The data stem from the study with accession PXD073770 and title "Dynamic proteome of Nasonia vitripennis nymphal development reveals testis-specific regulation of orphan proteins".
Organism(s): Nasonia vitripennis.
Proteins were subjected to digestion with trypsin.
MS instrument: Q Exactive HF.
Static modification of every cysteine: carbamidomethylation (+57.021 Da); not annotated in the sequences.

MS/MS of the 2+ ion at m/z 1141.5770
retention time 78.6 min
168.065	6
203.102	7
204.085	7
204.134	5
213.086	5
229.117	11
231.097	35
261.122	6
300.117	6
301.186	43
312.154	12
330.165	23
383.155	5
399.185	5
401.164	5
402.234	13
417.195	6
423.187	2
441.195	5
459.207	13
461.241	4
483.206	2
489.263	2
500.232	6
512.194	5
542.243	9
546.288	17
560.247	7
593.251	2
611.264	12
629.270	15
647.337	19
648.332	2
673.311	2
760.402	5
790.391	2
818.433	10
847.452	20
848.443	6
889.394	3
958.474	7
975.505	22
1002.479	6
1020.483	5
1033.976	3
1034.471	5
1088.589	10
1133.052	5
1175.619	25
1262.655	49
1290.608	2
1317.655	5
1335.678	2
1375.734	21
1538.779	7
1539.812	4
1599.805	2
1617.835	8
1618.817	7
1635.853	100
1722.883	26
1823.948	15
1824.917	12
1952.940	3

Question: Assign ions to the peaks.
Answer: 204.134 -> y2 +GK; 301.186 -> y3 +P; 402.234 -> y4 +T; 489.263 -> y5 +S; 546.288 -> y6 +G; 647.337 -> y7 +T; 847.452 -> y9 +SL; 975.505 -> y10 +Q; 1088.589 -> y11 +I; 1175.619 -> y12 +S; 1262.655 -> y13 +S; 1375.734 -> y14 +L; 1635.853 -> y16 +PY; 818.433 -> y16²⁺; 1722.883 -> y17 +S; 1823.948 -> y18 +T; 231.097 -> b2 +TE; 330.165 -> b3 +V; 459.207 -> b4 +E; 1020.483 -> b9; 958.474 -> y10-NH3; 1617.835 -> y16-H2O; 213.086 -> b2-H2O; 312.154 -> b3-H2O; 441.195 -> b4-H2O; 542.243 -> b5-H2O; 629.270 -> b6-H2O; 889.394 -> b8-H2O; 1002.479 -> b9-H2O; 203.102 -> a2; 1133.052 -> parent-NH3²⁺; 229.117 -> internal-EV; 261.122 -> internal-PY; 417.195 -> internal-VETS; 461.241 -> internal-SPYL

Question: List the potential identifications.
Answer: TEVETSPYLSSIQSLTGSTPGK (prob. 0.99)

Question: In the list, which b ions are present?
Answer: b2, b3, b4 and b9.

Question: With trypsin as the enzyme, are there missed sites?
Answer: Missed cleavages: none.